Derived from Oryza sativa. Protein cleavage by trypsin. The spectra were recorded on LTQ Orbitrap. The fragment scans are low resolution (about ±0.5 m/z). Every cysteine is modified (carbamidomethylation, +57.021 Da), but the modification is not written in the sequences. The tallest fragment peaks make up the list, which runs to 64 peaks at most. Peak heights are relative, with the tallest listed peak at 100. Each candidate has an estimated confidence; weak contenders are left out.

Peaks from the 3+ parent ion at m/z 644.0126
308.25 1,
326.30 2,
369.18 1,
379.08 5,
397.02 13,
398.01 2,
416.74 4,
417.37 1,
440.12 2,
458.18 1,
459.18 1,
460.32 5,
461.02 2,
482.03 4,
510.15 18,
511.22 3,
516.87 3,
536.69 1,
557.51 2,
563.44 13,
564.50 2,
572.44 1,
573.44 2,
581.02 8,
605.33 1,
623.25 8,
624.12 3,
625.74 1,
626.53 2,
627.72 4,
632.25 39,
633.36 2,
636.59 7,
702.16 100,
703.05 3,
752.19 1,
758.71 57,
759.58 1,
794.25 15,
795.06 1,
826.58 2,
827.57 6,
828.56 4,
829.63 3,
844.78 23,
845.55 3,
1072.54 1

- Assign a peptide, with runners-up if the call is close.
  ELTALLEQISGSDELRR
Probability correct: 99%

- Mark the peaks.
  b3-H2O = 326.30 | b4-H2O = 397.02 | b4-H2O isotope = 398.01 | y7++ = 416.74 | y8++ = 460.32 | b5-H2O = 510.15 | b5-H2O isotope = 511.22 | y9++ = 516.87 | y15+++ = 563.44 | y4 = 573.44 | y10++ = 581.02 | b6-H2O = 623.25 | b6-H2O isotope = 624.12 | y12++ = 702.16 | y13++ = 758.71 | y14++ = 794.25 | y15++ = 844.78

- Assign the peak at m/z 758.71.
  Assignment for m/z 758.71: y13++, i.e. the last 13 residues (LLEQISGSDELRR), charge 2+.